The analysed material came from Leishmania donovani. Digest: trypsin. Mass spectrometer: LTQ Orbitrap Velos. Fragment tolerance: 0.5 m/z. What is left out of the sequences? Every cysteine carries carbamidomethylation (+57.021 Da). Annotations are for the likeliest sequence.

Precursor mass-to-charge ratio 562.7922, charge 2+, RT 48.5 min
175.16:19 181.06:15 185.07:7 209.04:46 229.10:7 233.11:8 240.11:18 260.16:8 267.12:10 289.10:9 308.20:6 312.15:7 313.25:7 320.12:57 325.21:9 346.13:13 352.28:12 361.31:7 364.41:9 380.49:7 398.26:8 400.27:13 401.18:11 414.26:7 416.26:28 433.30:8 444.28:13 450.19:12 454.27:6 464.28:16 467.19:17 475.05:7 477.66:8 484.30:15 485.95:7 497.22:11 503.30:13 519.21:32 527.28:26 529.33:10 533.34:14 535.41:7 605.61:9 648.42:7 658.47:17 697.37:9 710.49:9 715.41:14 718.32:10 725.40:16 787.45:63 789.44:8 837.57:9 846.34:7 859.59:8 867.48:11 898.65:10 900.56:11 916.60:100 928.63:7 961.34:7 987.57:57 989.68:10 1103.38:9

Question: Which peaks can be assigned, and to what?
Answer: y1 175.16, y3 416.26, y5 658.47, y6 787.45, y7 916.60, y8 987.57, b2 209.04, b4 467.19, y3-H2O 398.26, y4-H2O 527.28, b3-H2O 320.12, a2 181.06

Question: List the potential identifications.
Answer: HAEELEQLR
Conf.: very strong, 99%